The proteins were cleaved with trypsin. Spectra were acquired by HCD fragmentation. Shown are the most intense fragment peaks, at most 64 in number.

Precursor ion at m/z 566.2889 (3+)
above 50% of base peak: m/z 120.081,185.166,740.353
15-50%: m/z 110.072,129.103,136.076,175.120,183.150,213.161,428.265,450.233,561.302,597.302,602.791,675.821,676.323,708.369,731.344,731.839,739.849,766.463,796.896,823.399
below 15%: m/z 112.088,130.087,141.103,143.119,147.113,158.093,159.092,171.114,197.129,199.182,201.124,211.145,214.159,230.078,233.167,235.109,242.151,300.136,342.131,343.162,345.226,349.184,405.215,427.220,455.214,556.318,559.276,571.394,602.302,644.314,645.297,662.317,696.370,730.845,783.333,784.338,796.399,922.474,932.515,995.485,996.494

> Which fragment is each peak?
y1 175.120, y3 345.226, y5 561.302, y6 708.369, y7 823.399, y8 922.474, b2 242.151, b3 405.215, b5 662.317, y1-NH3 158.093, b5-H2O 644.314, b5-NH3 645.297, a2 214.159, imm. R-NH3 112.088, imm. F 120.081, imm. Y 136.076

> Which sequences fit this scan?
QLYQEIVDFSEGLR
Confidence: confident

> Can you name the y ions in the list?
y1, y3, y5, y6, y7 and y8.

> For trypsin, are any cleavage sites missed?
No missed sites.